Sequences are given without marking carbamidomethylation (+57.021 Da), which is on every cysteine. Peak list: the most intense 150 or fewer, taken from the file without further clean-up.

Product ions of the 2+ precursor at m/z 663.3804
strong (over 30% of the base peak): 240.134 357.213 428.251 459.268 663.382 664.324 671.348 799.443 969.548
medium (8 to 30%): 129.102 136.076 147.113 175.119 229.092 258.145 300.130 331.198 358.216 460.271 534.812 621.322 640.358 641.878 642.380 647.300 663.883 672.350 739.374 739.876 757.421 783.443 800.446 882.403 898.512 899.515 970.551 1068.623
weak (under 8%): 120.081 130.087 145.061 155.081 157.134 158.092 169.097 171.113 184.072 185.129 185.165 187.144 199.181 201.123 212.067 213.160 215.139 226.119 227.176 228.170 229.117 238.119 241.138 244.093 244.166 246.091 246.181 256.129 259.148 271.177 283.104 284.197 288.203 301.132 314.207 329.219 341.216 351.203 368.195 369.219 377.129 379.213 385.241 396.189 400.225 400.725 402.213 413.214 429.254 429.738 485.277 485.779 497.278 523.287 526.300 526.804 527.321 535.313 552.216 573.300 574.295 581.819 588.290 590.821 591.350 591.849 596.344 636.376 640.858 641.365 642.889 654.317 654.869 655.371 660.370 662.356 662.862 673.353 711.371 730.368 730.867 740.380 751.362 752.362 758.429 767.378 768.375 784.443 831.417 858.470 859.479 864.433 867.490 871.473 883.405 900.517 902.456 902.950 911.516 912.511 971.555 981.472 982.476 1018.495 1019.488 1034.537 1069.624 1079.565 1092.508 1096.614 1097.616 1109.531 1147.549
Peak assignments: 145.061 is b1 | 158.092 is y1-17 | 171.113 is internal VA | 175.119 is y1 | 185.165 is internal LV-28 | 213.160 is internal LV | 228.170 is internal VK | 240.134 is b2-18 | 241.138 is b2-18 iso1 | 258.145 is b2 | 259.148 is b2 iso1 | 284.197 is internal LVA | 329.219 is a3 | 357.213 is b3 | 358.216 is b3 iso1 | 400.225 is y7^2 | 400.725 is y7^2 iso1 | 428.251 is b4 | 429.254 is b4 iso1 | 459.268 is y4 | 460.271 is y4 iso1 | 485.277 is y9^2 | 485.779 is y9^2 iso1 | 526.300 is y10-17^2 | 526.804 is y10-17^2 iso1 | 527.321 is b5 | 534.812 is y10^2 | 535.313 is y10^2 iso1 | 574.295 is y5 | 591.350 is y11^2 | 591.849 is y11^2 iso1 | 654.317 is y6-17 | 654.869 is precursor-17^2 | 655.371 is precursor-17^2 iso1 | 663.382 is precursor^2 | 663.883 is precursor^2 iso1 | 671.348 is y6 | 672.350 is y6 iso1 | 673.353 is y6 iso2 | 799.443 is y7 | 800.446 is y7 iso1 | 867.490 is b8 | 898.512 is y8 | 899.515 is y8 iso1 | 900.517 is y8 iso2 | 969.548 is y9 | 970.551 is y9 iso1 | 971.555 is y9 iso2 | 1068.623 is y10 | 1069.624 is y10 iso1
Assignment: [Carbamyl]-TLVAVKPDGVQR (prob. 0.99)
PTMs: carbamylation on the N-terminus; Chemical formula: C57H100N18O18; Calculated monoisotopic mass: 1324.7463 Da; Precursor error: -0.0 ppm; Intensity explained: 53%; Protein match: Nucleoside diphosphate kinase, mitochondrial (NME4, O00746); Location: 40-51; Neutral mass: 1324.746 Da

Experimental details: The sample was prepared from Homo sapiens. Proteins were proteolysed with trypsin. Peptides were fragmented with HCD.